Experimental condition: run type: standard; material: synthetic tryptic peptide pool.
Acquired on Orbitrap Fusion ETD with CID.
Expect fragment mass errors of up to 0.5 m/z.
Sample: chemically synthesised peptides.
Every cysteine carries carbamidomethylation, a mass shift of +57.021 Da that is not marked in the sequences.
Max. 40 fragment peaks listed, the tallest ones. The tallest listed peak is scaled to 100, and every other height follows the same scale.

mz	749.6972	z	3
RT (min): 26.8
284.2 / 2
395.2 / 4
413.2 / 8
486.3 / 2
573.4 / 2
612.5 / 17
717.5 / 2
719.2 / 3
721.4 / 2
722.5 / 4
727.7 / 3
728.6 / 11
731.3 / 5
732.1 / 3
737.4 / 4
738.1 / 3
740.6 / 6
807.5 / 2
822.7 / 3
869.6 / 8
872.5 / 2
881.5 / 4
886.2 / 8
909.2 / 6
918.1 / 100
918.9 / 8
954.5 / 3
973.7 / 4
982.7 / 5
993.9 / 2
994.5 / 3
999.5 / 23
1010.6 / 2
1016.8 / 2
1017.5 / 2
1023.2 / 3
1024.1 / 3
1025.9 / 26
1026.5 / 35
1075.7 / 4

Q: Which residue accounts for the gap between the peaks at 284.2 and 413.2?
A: The residue matching the gap of 129.0 is glutamate (E), residue mass 129.0.

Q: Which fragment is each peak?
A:
m/z 486.3: y4
m/z 573.4: y5
m/z 807.5: y7
m/z 954.5: y8
m/z 869.6: y16 2+
m/z 918.1: y17 2+
m/z 612.5: y17 3+
m/z 982.7: y18 2+
m/z 1025.9: y19 2+
m/z 1075.7: y20 2+
m/z 284.2: b3
m/z 413.2: b4
m/z 881.5: b17 2+
m/z 395.2: b4-H2O

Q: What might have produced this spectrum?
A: PVSEPPADQVASDM[+15.9949]PHSPTLR
Confidence: 99%